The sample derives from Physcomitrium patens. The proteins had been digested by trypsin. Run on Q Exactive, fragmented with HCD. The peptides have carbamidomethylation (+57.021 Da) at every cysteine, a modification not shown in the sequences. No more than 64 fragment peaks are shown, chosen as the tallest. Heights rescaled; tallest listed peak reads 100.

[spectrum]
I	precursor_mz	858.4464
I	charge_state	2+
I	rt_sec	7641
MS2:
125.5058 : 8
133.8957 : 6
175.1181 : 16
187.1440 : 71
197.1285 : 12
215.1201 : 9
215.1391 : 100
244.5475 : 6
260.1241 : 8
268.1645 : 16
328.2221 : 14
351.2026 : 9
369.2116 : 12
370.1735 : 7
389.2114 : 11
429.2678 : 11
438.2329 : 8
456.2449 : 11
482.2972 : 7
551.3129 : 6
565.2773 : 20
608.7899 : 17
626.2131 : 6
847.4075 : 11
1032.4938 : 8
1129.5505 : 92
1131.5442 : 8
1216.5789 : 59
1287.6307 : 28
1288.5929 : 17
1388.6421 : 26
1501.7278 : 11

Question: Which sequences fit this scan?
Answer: {"TIITASPGQSLEEVDR": 0.99}

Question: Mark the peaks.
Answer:
175.1181 y1
187.1440 a2
197.1285 b2-H2O
215.1391 b2
260.1241 TAS internal
328.2221 b3
370.1735 SPGQ internal
389.2114 y3
429.2678 b4
482.2972 b5-H2O
565.2773 y10++
608.7899 y11++
847.4075 y7
1032.4938 y9
1129.5505 y10
1216.5789 y11
1287.6307 y12
1388.6421 y13
1501.7278 y14